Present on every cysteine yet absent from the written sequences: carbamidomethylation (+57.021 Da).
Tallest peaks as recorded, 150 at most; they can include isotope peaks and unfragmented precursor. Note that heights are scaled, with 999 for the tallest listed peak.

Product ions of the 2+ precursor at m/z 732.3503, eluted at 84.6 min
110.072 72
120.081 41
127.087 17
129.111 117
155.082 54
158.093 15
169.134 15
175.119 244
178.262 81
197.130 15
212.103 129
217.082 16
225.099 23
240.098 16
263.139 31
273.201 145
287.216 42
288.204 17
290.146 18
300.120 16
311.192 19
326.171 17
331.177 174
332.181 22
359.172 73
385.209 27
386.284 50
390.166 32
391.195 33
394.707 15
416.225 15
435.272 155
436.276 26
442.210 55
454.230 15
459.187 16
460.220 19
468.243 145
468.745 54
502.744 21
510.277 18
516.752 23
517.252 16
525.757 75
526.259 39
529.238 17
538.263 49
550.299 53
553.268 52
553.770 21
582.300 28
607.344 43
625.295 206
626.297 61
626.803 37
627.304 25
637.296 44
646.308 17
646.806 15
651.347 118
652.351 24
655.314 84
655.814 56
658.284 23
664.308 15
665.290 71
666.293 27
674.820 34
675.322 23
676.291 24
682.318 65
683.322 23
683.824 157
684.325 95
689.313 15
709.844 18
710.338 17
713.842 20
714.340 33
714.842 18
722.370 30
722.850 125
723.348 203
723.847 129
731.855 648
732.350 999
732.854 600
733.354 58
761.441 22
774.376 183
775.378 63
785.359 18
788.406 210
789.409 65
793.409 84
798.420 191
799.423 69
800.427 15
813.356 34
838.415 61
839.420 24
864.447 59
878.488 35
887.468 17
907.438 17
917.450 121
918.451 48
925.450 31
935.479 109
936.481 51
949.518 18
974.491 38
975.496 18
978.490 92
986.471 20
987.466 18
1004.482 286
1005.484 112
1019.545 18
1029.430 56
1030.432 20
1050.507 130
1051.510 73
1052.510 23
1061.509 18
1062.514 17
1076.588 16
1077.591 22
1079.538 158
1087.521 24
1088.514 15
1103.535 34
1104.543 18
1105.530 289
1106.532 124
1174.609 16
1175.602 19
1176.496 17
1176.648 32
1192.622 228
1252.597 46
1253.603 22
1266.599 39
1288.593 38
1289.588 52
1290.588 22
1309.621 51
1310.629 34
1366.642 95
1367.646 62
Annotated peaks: 175.12: y1, 288.20: y2, 435.27: y3, 550.30: y4, 651.35: y5, 788.41: y6, 394.71: y6++, 917.45: y7, 1004.48: y8, 502.74: y8++, 1105.53: y9, 553.27: y9++, 1252.60: y10, 1309.62: y11, 655.31: y11++, 1366.64: y12, 683.82: y12++, 155.08: b2, 212.10: b3, 359.17: b4, 460.22: b5, 676.29: b7, 813.36: b8, 1029.43: b10, 1176.50: b11, 1289.59: b12, 158.09: y1-NH3, 986.47: y8-H2O, 1087.52: y9-H2O, 646.31: y11-H2O++, 674.82: y12-H2O++, 442.21: b5-H2O, 529.24: b6-H2O, 658.28: b7-H2O, 127.09: a2, 331.18: a4, 785.36: a8, 723.35: precursor-H2O++, 732.35: precursor++, 217.08: internal SE, 110.07: imm(H), 120.08: imm(F), 332.18: a4 M+1, 436.28: y3 M+1, 553.77: y9++ M+1, 646.81: y11-H2O++ M+1, 652.35: y5 M+1, 655.81: y11++ M+1, 675.32: y12-H2O++ M+1, 684.33: y12++ M+1, 723.85: precursor-H2O++ M+1, 732.85: precursor++ M+1, 733.35: precursor++ M+2, 789.41: y6 M+1, 918.45: y7 M+1, 987.47: y8-H2O M+1, 1005.48: y8 M+1, 1030.43: b10 M+1, 1106.53: y9 M+1, 1253.60: y10 M+1, 1290.59: b12 M+1, 1310.63: y11 M+1, 1367.65: y12 M+1
Ranking:
  PGGFTSEHTDFLR [99%]
PTMs: none
Elemental formula: C65H94N18O21
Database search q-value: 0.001
From protein: Adenylate cyclase protein (cyaG2, Q2K3W7)
Organism: Rhizobium etli
Precursor neutral mass: 1462.686 Da
Residues the ladder does not order: none

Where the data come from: Organism: Rhizobium etli CFN 42. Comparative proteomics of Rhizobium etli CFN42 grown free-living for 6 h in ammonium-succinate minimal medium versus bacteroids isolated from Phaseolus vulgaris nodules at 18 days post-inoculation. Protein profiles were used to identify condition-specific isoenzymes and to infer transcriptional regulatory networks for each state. Experimental condition: strain: CFN42; material: free-living cells; setting: free-living culture; time: 6 h growth; medium: minimal medium with ammonium chloride and succinate. The peptides come from proteins digested with trypsin. Instrument and fragmentation method: LTQ, HCD.